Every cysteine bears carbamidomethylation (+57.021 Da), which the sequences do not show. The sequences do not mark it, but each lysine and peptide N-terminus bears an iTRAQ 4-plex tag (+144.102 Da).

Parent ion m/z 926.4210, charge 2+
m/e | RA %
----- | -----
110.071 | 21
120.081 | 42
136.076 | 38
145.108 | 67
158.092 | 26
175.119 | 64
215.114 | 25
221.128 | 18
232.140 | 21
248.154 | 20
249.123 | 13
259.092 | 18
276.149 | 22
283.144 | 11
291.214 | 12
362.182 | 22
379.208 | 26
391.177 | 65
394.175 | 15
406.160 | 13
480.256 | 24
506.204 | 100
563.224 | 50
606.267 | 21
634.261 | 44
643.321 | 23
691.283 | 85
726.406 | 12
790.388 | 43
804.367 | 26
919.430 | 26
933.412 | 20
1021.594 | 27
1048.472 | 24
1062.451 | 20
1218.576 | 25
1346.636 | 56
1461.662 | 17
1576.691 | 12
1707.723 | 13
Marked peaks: 120.081 immonium F; 136.076 immonium Y; 145.108 cleaved tag; 158.092 y1-NH3; 175.119 y1; 215.114 y2-NH3; 221.128 int. TF-CO; 232.140 y2; 248.154 a1; 249.123 int. TF; 259.092 int. EE; 276.149 b1; 362.182 y3-NH3; 379.208 y3; 391.177 b2; 406.160 int. EEF; 480.256 y4; 506.204 b3; 563.224 b4; 606.267 a5; 634.261 b5; 643.321 y5; 691.283 b6; 790.388 y6; 804.367 b7; 919.430 y7; 933.412 b8; 1048.472 y8; 1062.451 b9; 1218.576 y10; 1346.636 y12; 1461.662 y13; 1576.691 y14
Rank 1: MDDGAGIEEFYTFGR
Conf.: confident
Modified residues: only the fixed ones | Calculated mass: 1850.8267 Da | Precursor mass error: +0.4 ppm | Explained intensity: 91% | Cleavages seen: 14 of 14 | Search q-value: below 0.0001 | Order not shown by the fragments: none

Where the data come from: The sample analysed here came from Mus musculus. Recorded for this sample: material: sperm; itraq mix: Cmtm4 knockout and wild type. Digestion was done with trypsin. Instrument for these spectra: Q Exactive.